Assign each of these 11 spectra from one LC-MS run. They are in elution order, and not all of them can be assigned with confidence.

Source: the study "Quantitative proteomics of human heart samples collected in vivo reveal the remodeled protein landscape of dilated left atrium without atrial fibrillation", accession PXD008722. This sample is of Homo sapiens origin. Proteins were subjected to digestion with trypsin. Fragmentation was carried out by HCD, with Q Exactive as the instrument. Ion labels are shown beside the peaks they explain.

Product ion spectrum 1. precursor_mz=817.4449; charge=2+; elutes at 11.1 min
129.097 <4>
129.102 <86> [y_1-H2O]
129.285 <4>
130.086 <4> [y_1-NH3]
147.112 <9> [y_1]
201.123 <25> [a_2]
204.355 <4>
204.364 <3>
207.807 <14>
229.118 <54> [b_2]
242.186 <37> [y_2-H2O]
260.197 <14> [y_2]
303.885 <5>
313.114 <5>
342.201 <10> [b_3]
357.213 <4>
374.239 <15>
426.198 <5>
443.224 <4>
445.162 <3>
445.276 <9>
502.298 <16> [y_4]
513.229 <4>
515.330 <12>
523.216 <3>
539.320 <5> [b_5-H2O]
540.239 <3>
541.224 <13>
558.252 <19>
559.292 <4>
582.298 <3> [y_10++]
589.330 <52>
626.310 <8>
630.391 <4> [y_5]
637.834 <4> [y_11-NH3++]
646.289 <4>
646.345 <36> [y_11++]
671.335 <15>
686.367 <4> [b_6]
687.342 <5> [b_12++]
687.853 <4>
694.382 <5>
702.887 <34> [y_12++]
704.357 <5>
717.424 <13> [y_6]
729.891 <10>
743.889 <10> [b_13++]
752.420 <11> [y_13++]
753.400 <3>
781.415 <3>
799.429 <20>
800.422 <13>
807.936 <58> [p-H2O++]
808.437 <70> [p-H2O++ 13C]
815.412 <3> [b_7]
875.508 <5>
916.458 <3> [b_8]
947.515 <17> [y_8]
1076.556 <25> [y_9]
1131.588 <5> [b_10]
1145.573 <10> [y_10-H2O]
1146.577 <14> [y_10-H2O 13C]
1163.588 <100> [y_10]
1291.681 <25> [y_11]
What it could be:
- EVLKSEETSKNQIK via the M+1 peak - confident, 98%
Chemical formula: C69H121N19O26

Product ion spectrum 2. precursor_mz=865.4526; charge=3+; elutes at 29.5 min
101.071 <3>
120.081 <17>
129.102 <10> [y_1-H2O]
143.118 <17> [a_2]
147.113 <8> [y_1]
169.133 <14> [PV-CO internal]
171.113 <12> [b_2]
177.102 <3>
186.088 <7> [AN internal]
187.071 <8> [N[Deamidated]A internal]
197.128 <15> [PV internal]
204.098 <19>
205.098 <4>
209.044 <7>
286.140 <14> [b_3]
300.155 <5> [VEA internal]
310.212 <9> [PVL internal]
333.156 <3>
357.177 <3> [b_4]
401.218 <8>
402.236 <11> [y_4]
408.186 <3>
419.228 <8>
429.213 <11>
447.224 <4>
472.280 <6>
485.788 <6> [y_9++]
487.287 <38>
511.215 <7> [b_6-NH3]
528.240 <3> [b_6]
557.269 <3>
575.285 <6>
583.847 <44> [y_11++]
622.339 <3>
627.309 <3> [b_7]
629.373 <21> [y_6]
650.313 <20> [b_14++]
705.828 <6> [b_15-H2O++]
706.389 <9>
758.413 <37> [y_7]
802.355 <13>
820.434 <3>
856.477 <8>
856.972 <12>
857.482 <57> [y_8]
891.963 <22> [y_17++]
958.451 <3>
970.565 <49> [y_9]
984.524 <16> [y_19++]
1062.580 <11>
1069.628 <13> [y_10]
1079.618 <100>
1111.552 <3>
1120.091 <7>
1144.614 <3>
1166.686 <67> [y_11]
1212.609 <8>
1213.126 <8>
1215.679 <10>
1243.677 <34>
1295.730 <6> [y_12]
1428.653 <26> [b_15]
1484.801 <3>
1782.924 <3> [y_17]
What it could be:
- AVN[Deamidated]ANGVGKPSDTSEPVLVEARPGTK - confident, 98%
Chemical formula: C110H184N32O40

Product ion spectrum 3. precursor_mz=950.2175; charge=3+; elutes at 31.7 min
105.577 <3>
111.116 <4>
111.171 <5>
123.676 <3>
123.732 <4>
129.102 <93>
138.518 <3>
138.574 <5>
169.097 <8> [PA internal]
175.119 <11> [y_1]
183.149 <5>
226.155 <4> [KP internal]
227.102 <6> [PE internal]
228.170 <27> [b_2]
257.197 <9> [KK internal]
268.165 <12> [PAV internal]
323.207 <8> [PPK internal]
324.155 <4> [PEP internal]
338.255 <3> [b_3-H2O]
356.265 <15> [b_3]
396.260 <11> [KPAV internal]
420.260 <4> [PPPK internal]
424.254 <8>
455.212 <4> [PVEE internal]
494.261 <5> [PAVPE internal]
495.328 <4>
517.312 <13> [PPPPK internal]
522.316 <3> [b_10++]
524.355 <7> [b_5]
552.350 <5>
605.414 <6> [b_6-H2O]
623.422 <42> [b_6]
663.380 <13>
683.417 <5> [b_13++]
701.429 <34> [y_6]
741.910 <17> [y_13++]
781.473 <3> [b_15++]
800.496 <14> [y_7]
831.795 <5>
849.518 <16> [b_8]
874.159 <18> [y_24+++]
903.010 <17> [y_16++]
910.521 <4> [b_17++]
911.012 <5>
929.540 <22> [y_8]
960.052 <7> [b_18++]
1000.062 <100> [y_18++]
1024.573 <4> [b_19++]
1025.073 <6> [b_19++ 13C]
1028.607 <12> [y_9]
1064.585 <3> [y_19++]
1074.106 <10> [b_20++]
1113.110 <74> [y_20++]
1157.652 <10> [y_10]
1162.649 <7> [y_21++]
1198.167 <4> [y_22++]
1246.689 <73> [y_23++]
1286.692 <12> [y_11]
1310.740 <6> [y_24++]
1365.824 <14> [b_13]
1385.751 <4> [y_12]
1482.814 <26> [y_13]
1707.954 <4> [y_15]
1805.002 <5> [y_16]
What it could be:
- VKKPAVPEPPPPKPVEEVEVPTVTKR via the M+1 peak - confident, 99%
Chemical formula: C131H219N33O37

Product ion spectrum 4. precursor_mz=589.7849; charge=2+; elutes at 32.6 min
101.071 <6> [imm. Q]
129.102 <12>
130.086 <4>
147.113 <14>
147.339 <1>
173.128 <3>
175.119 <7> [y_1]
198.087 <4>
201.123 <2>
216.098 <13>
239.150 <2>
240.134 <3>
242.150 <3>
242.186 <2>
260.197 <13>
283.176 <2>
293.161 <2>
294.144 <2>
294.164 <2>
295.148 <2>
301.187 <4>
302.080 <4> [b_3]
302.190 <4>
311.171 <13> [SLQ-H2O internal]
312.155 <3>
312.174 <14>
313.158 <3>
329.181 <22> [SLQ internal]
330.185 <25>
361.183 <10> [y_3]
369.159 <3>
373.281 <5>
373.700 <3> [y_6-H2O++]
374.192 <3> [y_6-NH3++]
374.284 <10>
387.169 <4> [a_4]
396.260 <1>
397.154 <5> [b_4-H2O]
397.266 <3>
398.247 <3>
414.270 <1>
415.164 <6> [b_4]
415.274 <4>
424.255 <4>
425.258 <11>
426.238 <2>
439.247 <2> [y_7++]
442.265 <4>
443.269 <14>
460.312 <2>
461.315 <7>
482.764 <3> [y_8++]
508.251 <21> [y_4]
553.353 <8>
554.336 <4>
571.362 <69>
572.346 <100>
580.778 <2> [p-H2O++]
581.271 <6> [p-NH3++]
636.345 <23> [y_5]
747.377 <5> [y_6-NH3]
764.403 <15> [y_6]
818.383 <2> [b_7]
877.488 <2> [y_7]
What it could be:
- C[Pyro-carbamidomethyl]ASLQKFGER - unlikely, 35%
- C[Pyro-carbamidomethyl]ASIQKFGER - unlikely, 35%

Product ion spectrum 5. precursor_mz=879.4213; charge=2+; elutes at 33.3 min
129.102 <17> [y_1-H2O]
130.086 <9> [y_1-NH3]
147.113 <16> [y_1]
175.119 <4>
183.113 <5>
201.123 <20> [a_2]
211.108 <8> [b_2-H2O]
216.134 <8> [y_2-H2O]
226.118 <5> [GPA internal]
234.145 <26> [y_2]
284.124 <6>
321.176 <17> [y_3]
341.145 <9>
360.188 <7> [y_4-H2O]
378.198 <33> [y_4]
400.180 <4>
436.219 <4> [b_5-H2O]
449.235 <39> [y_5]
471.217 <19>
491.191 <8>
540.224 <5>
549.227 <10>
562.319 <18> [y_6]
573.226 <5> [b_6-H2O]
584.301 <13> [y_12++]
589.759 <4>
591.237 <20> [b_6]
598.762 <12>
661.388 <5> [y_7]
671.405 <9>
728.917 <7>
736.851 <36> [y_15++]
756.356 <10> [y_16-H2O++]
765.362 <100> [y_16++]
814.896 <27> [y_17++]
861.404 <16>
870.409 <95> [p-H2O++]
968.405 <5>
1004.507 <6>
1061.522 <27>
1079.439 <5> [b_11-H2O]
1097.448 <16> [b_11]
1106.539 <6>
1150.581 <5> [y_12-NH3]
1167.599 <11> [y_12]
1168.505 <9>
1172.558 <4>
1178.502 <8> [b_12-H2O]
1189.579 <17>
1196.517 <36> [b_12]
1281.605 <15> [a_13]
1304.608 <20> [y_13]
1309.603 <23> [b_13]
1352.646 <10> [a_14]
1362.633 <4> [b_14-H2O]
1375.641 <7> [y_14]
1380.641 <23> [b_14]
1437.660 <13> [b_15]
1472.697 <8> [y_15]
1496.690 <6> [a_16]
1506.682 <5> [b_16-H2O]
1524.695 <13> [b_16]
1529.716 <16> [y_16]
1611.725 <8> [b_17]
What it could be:
- EVGPADQGSYAVIAGSSK with a sodium ion in place of a proton (+21.982 Da); the site is not settled - probable, 90%

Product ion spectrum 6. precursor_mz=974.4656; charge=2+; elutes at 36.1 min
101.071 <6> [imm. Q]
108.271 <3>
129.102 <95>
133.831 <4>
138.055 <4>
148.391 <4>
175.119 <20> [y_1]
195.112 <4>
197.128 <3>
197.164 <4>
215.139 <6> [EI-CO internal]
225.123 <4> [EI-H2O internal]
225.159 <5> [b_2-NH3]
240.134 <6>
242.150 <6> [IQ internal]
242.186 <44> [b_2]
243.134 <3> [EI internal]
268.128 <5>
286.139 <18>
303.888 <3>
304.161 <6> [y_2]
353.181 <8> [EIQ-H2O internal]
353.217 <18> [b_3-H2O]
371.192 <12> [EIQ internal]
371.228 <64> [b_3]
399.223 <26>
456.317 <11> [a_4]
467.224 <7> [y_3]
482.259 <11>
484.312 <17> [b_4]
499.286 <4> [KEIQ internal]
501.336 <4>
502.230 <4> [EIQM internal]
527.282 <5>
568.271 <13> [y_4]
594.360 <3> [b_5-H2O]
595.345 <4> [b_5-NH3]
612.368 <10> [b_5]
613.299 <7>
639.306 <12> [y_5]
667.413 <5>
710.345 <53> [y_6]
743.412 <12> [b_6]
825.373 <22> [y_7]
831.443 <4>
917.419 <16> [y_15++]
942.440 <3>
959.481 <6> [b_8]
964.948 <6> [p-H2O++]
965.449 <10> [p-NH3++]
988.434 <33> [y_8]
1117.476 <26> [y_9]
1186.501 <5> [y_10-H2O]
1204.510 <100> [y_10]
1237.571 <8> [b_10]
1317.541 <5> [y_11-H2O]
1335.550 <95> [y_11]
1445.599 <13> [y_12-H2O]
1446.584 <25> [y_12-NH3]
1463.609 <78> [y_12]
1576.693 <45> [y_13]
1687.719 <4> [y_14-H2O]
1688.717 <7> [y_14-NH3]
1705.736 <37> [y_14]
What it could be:
- LKEIQMSEYDAATYER via the M+1 peak - confident, 99%
Chemical formula: C84H131N21O30S

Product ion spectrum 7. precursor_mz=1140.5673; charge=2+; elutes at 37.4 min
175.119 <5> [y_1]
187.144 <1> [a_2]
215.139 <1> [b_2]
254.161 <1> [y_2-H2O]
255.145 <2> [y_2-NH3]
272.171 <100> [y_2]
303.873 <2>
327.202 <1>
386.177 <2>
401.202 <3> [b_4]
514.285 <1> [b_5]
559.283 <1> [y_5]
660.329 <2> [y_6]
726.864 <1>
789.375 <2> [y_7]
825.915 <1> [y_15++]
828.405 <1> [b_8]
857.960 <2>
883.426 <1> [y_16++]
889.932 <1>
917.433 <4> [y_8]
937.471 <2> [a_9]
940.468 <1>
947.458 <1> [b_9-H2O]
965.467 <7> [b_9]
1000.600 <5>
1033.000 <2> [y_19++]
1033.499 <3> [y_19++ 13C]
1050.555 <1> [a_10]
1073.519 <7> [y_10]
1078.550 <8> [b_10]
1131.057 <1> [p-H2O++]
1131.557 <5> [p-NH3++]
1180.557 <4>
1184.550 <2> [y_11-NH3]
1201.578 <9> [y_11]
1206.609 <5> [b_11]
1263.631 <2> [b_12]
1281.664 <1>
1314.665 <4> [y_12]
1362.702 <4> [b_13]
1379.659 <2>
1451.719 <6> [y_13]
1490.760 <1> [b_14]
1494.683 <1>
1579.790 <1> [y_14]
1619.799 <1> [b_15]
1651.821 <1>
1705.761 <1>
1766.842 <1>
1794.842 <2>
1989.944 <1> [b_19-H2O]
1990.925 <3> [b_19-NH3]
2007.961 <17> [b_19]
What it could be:
- TLGEIDAQHIQGVQETATDPR via the M+1 peak - confident, 98%
Chemical formula: C95H155N29O36

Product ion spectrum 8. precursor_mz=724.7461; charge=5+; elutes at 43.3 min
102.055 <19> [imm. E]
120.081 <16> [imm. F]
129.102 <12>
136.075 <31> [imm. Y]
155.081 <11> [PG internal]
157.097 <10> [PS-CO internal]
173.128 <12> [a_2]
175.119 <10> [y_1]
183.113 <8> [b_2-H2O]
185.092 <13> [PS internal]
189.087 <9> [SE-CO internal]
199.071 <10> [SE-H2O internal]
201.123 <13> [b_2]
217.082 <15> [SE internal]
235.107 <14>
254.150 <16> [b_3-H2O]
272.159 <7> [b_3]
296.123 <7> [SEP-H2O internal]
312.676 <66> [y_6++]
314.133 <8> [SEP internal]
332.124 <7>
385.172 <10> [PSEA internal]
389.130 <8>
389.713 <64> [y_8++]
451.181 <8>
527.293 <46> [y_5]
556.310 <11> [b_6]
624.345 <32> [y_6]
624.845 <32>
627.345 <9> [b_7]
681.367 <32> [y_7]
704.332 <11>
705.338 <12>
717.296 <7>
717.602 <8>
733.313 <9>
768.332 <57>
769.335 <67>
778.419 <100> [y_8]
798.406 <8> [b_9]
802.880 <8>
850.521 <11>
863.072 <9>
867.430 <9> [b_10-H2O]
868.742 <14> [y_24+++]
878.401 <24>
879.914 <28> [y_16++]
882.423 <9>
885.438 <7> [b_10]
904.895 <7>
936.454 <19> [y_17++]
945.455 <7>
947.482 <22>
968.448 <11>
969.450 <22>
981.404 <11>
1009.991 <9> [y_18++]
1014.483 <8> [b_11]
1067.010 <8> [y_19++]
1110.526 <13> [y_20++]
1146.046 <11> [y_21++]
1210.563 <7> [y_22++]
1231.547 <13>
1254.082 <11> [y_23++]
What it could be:
- VTAVNAAGNSEPSEASNFISC[Carbamidomethyl]REPSYTPGPPSAPR via the M+2 peak - confident, 99%
Chemical formula: C153H237N45O55S

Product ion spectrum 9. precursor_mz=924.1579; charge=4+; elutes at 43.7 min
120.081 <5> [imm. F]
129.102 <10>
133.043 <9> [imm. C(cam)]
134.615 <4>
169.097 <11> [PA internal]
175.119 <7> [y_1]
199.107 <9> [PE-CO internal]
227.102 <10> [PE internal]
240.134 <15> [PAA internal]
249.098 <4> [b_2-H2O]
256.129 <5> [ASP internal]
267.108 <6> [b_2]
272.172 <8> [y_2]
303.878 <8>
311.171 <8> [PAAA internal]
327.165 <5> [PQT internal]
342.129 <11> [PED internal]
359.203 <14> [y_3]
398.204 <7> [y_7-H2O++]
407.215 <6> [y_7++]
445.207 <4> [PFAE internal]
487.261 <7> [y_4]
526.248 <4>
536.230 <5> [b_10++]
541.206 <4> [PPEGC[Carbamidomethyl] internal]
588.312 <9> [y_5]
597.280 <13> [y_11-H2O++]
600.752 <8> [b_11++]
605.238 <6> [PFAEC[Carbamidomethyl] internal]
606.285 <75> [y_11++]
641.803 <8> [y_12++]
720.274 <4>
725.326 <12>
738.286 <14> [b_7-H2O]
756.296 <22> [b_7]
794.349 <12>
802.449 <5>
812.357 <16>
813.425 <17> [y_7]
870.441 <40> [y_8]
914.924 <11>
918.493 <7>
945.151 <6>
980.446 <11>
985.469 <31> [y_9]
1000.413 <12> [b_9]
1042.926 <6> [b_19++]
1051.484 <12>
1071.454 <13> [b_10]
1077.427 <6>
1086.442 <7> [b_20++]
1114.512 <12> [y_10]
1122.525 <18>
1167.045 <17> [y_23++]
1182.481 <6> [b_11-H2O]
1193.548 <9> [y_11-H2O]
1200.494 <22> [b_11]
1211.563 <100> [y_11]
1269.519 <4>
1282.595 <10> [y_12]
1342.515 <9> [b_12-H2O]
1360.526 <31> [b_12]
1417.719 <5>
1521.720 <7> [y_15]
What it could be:
- EHPSSSMPFAEC[Carbamidomethyl]PPEGC[Carbamidomethyl]LASPAAAPEDGPQTQSPR via the M+1 peak - confident, 99%
Chemical formula: C154H234N44O56S3

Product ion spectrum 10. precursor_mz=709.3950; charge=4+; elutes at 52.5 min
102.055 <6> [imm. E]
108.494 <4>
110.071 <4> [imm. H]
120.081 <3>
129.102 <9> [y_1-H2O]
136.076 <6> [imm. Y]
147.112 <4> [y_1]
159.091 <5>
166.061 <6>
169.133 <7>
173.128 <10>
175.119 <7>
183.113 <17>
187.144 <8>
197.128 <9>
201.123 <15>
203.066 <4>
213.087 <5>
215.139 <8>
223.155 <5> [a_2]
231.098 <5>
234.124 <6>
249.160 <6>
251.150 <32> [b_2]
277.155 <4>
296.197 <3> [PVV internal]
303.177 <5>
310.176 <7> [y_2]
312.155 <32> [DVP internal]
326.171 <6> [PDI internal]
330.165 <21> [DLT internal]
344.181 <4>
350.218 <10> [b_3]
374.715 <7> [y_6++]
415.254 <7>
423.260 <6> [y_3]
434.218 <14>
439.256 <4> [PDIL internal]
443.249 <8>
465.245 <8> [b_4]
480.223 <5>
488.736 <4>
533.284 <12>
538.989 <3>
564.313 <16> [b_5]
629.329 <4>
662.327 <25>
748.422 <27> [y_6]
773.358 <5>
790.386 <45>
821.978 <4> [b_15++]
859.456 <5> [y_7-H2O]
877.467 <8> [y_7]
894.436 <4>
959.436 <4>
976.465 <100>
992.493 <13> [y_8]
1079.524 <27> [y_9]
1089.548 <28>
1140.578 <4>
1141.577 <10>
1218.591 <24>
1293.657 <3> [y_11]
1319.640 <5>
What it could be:
- LHVDVPKDLTKPVVTISDEPDILYK - confident, 99%
Chemical formula: C130H212N30O40 | Specificity: one end was not made by the enzyme

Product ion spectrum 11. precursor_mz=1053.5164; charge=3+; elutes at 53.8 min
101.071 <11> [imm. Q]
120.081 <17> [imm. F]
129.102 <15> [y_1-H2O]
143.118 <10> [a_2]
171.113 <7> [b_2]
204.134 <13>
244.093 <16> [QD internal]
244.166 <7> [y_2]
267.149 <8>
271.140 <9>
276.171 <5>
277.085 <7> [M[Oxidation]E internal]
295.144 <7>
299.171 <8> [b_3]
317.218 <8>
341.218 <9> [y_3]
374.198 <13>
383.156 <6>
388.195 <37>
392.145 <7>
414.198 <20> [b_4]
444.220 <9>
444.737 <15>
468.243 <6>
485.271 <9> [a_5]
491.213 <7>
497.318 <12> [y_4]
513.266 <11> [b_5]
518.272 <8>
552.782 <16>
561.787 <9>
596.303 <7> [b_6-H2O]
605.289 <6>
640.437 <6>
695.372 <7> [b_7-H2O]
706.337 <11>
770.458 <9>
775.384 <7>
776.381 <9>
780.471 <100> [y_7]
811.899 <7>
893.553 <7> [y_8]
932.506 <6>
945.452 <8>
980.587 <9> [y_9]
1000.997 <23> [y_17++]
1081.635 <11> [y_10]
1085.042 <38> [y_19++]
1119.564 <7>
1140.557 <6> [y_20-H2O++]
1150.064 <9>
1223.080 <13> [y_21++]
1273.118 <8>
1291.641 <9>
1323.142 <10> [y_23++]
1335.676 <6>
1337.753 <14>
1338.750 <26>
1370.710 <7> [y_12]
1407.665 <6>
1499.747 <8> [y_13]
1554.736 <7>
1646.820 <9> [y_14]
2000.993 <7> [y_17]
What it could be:
- GLQDVTVM[Oxidation]EPAPAWFEC[Carbamidomethyl]ETSIPSVRPPK via the M+1 peak - confident, 99%
Chemical formula: C140H217N35O44S2